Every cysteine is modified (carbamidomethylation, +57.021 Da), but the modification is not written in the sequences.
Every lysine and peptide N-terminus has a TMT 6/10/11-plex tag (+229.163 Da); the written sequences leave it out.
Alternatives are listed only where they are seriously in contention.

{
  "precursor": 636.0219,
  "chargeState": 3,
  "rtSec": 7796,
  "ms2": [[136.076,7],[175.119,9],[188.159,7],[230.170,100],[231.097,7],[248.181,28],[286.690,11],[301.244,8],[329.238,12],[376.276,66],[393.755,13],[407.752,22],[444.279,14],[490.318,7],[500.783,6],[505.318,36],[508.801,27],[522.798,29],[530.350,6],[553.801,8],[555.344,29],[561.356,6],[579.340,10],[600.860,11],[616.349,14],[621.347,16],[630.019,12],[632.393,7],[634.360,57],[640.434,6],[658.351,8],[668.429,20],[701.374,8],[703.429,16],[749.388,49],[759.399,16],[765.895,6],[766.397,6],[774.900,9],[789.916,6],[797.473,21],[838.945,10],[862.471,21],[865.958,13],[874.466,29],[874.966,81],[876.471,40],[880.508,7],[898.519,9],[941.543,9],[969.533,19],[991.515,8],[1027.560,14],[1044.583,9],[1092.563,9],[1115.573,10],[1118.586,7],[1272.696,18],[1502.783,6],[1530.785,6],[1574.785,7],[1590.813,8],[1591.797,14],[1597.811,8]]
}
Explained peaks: 376.28 y1 | 505.32 y2 | 634.36 y3 | 749.39 y4 | 862.47 y5 | 991.52 y6 | 1092.56 y7 | 329.24 b1 | 286.69 b3^2 | 407.75 b5^2 | 1044.58 b7 | 522.80 b7^2 | 579.34 b8^2 | 1272.70 b9 | 701.37 b10^2 | 1530.79 b11 | 765.90 b11^2 | 616.35 y3-18 | 555.34 b3-17 | 668.43 b4-17 | 797.47 b5-17 | 898.52 b6-17 | 1027.56 b7-17 | 301.24 a1 | 1502.78 a11 | 630.02 precursor-18^3 | 231.10 internal ET | 230.17 cleaved tag | 766.40 b11^2 M+1
Peptide: VSRLETELDEEK
Confidence: high
Modified residues: only the fixed ones | Formula: C76[13C]8H142N18[15N]2O29 | Monoisotopic mass: 1905.0461 Da | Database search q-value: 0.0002 | Organism: Homo sapiens
Likely interfering peptide: NWQTPLHVAAANK (3+, m/z 636.70): 490.32 y2 | 561.36 y3 | 632.39 y4 | 658.35 b3 | 703.43 y5 | 759.40 b4 | 969.53 b6

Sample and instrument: The material is from Homo sapiens. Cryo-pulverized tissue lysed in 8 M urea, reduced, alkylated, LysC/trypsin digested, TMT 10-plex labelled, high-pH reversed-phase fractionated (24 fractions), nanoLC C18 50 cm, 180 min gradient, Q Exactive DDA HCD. Cleaved with trypsin. Acquired on Q Exactive with HCD.